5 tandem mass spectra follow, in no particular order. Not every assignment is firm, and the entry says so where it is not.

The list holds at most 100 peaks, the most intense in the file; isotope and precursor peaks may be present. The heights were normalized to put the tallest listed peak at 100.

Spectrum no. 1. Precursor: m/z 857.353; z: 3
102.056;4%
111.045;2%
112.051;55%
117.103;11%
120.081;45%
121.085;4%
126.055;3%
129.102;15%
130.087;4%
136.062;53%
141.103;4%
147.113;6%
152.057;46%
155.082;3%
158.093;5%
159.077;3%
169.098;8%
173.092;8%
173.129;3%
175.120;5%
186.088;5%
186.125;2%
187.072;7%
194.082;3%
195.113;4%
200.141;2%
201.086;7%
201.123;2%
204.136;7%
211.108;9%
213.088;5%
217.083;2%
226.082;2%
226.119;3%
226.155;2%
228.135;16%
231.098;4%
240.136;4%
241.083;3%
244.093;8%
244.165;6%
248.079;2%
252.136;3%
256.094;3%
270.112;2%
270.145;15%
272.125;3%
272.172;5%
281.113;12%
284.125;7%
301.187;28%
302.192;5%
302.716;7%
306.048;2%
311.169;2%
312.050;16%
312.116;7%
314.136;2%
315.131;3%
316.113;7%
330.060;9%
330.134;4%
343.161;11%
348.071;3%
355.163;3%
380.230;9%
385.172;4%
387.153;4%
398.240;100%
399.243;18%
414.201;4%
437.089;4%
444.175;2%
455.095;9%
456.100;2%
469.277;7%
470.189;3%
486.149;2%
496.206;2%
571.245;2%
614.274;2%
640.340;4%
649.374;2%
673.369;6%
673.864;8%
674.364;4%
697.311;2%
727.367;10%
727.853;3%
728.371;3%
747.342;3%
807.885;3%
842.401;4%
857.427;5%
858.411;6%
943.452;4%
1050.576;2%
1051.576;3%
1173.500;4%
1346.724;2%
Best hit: VQDAEATETVS(+79.97)DADDTDSGNAPPGK
Est. probability: 60%
Not ruled out: VQDAEATET(+79.97)VSDADDTDSGNAPPGK (confidence 30%); VQDAEAT(+79.97)ETVSDADDTDSGNAPPGK (confidence 10%)
The site of the modification is ambiguous.
What each peak is (top candidate): 398.240 is y4, 301.187 is y3, 399.243 is y4 iso1, 228.135 is b2, 129.102 is y1-H2O, 343.161 is b3, 727.367 is y8, 211.108 is b2-NH3, 380.230 is y4-H2O, 204.136 is y2, 469.277 is y5, 316.113 is int DAE, 147.113 is y1, 302.192 is y3 iso1, 102.056 is imm. E, 943.452 is y10, 1173.500 is y12, 387.153 is int DAEA, 130.087 is y1-NH3, 640.340 is y7, 842.401 is y9, 414.201 is b4, 315.131 is int QDA, 272.125 is int AEA, 252.136 is int PPG, 728.371 is y8 iso1, 444.175 is int QDAE, 697.311 is b7-H2O, 614.274 is b6, 200.141 is a2, 186.125 is y2-H2O

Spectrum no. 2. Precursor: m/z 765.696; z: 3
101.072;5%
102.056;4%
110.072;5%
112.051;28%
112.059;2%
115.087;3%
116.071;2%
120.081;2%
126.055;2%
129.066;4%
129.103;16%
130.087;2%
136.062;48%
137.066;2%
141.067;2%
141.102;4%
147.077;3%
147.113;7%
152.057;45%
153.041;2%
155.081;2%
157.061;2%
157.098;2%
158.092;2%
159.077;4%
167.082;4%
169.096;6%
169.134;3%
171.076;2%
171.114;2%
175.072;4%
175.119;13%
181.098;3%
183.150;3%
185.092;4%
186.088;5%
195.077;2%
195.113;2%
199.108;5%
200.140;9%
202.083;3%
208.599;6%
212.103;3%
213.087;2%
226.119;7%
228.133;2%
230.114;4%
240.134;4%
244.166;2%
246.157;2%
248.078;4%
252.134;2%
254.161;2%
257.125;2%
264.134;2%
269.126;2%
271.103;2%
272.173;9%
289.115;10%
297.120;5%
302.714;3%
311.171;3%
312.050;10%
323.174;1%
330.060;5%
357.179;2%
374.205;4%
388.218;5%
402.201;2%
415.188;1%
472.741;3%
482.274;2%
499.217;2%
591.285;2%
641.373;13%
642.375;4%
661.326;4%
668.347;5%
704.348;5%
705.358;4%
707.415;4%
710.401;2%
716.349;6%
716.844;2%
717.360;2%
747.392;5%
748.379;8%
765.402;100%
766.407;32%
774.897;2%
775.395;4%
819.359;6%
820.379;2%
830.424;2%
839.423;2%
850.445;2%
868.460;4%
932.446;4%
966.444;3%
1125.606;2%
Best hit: SSNITQGQAGGAGSLGTS(+79.97)PRPSGK
Est. probability: 85%
What each peak is: 129.103 is y1-H2O, 641.373 is y6, 289.115 is b3, 147.113 is y1, 388.218 is y4, 101.072 is imm. Q, 642.375 is y6 iso1, 374.205 is a4, 868.460 is y9-H3PO4, 175.072 is b2, 147.077 is a2, 966.444 is y9, 402.201 is b4, 271.103 is b3-H2O, 157.061 is b2-H2O, 710.401 is y7-H3PO4, 130.087 is y1-NH3, 1125.606 is y12-H3PO4

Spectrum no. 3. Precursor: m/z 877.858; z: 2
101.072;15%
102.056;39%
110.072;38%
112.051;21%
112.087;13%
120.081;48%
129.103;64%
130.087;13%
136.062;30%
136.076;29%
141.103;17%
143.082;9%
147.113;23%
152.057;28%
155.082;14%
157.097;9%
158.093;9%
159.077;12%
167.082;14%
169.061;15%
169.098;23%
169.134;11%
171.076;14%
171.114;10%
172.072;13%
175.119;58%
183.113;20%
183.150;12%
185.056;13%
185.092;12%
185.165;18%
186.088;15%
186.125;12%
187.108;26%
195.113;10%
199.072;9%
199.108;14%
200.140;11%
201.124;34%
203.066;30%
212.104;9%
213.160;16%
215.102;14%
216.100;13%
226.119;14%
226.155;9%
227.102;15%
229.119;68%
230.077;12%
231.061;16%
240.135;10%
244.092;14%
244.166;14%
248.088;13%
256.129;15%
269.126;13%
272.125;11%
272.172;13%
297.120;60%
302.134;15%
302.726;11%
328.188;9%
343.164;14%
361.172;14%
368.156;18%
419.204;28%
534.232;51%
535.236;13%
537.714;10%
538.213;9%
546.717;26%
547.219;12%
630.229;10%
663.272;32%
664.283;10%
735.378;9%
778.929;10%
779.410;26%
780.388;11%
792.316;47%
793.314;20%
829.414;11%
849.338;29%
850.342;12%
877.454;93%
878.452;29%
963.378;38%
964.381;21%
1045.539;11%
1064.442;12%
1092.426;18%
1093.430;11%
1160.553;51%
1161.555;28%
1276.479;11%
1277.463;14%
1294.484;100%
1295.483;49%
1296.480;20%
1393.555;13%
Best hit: TLM(+15.99)GDLDDFAY(+79.97)QNR
Est. probability: 90%
What each peak is: 175.119 is y1, 534.232 is b5, 120.081 is imm. F, 136.076 is imm. Y, 419.204 is b4, 101.072 is imm. Q, 535.236 is b5 iso1, 112.087 is imm. R-NH3, 1393.555 is y11, 158.093 is y1-NH3

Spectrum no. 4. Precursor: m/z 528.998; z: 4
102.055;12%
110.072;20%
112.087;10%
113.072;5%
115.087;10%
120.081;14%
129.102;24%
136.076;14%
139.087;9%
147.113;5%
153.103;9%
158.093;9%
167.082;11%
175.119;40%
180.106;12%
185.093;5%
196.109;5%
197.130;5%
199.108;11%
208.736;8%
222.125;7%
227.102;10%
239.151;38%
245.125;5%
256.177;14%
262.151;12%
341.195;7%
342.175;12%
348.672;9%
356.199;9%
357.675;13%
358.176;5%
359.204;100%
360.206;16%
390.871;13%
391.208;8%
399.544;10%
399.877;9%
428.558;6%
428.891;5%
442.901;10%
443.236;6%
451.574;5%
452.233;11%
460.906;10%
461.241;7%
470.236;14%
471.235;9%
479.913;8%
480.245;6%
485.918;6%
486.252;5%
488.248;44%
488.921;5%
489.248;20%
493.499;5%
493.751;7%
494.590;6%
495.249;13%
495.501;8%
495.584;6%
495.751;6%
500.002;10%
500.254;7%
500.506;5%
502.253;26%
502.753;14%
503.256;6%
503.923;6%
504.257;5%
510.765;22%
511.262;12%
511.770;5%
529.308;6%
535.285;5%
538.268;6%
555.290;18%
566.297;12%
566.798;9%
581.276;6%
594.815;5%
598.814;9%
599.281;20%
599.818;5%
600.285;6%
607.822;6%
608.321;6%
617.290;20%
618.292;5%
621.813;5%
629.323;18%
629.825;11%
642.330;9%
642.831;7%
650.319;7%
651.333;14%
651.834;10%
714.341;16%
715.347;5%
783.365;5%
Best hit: VRPSDRYEKTS(+79.97)PEEPSR
Est. probability: 90%
Not ruled out: VRPSDRYEKT(+79.97)SPEEPSR (confidence 5%)
The site of the modification is ambiguous.
What each peak is (top candidate): 359.204 is y3, 488.248 is y4, 175.119 is y1, 239.151 is b2-NH3, 502.253 is b8^2, 617.290 is y5, 599.281 is y5-H2O, 489.248 is y4 iso1, 555.290 is b5, 714.341 is y6, 360.206 is y3 iso1, 651.333 is b11-H3PO4^2, 470.236 is y4-H2O, 120.081 is b2-NH3^2, 256.177 is b2, 502.753 is b8^2 iso1, 136.076 is imm. Y, 357.675 is y6^2, 342.175 is y3-NH3, 102.055 is imm. E, 566.297 is b9^2, 180.106 is y3^2, 262.151 is y2, 199.108 is int PE-CO, 167.082 is int PS-H2O, 227.102 is int PE, 651.834 is b11-H3PO4^2 iso1, 112.087 is imm. R-NH3, 158.093 is y1-NH3, 356.199 is b6^2, 566.798 is b9^2 iso1, 348.672 is y6-H2O^2, 471.235 is y4-H2O iso1, 341.195 is y3-H2O, 503.256 is b8^2 iso2, 538.268 is b5-NH3, 600.285 is y5-H2O iso1, 607.822 is b10-H2O^2, 608.321 is b10-H2O^2 iso1, 185.093 is int PS, 715.347 is y6 iso1, 358.176 is y6^2 iso1, 783.365 is y7-H3PO4, 618.292 is y5 iso1, 245.125 is y2-NH3

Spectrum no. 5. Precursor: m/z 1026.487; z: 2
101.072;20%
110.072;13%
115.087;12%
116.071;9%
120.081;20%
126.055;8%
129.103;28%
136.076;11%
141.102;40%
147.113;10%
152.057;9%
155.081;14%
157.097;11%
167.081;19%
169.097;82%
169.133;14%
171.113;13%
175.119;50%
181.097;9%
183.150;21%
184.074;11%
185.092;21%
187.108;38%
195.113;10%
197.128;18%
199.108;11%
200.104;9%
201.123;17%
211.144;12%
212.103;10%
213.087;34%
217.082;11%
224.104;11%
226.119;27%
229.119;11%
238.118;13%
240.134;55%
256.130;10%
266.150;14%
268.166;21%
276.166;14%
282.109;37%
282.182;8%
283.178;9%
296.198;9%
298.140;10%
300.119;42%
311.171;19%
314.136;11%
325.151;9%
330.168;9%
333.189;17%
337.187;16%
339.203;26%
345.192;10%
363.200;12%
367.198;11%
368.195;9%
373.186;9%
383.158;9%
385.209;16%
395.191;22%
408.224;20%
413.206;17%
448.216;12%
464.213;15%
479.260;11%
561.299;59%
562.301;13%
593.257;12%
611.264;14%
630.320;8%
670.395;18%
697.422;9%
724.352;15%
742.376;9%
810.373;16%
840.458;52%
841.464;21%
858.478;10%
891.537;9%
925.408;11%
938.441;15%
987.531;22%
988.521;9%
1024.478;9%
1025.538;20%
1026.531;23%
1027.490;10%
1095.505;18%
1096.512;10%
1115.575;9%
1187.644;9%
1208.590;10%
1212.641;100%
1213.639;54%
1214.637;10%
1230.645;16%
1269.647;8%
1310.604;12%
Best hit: LDTPDSLPGAFPIS(+79.97)PTSTR
Est. probability: 99%
What each peak is: 1212.641 is y12-H3PO4, 561.299 is y5, 1213.639 is y12-H3PO4 iso1, 840.458 is y8-H3PO4, 175.119 is y1, 300.119 is int PDS, 282.109 is int PDS-H2O, 226.119 is int PGA, 339.203 is int LPGA, 987.531 is y9-H3PO4, 841.464 is y8-H3PO4 iso1, 268.166 is int LPG, 120.081 is imm. F, 413.206 is int PDSL, 201.123 is a2, 938.441 is y8, 724.352 is b7-H2O, 276.166 is y2, 611.264 is b6-H2O, 562.301 is y5 iso1, 1310.604 is y12, 363.200 is y3, 229.119 is b2, 314.136 is int DTP, 1214.637 is y12-H3PO4 iso2, 345.192 is y3-H2O, 373.186 is int PGAF, 742.376 is b7, 1115.575 is y11-H3PO4, 330.168 is b3, 630.320 is y6-H3PO4

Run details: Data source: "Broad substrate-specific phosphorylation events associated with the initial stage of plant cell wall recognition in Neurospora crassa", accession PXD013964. The sample comes from Neurospora crassa. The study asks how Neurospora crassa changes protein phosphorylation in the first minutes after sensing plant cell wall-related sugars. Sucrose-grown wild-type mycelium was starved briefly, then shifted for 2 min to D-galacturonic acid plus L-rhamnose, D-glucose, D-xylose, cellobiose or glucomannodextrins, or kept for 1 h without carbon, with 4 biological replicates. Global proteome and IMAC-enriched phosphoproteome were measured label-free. The protease used was trypsin. MS used: Q Exactive.